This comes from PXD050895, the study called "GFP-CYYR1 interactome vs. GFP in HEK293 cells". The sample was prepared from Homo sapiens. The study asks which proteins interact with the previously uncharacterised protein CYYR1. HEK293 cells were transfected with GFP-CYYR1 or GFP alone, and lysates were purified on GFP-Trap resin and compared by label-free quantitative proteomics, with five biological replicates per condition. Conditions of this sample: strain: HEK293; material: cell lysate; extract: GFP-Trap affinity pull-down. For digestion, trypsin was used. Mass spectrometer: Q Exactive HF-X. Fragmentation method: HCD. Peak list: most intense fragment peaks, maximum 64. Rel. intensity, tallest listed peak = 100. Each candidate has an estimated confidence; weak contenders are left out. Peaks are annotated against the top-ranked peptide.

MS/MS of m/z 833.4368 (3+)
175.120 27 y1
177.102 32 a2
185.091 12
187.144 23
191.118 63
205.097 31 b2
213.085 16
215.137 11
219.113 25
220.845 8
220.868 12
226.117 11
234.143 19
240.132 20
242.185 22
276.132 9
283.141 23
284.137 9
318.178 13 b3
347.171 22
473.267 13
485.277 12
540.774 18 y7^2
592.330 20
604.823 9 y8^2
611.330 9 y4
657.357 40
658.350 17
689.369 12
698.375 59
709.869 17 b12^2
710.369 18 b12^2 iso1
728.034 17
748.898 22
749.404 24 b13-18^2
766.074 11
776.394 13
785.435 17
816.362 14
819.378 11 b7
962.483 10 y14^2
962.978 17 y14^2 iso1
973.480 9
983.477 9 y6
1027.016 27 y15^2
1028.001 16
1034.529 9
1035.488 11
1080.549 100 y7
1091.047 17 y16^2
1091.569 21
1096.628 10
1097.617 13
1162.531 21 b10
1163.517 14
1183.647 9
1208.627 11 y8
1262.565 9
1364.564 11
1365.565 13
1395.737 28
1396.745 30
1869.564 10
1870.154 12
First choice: GFLKEEDLTEKKPWWWHLR, 99%
Modified residues: none
Theoretical neutral mass: 2497.2906 Da
Precursor error: -0.8 ppm
Share of listed intensity explained: 35%
Bond coverage: 11 of 18
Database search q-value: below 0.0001
Species: Homo sapiens
Order not shown by the fragments: G1-F2, E6-D7, L8-E10, W16-L18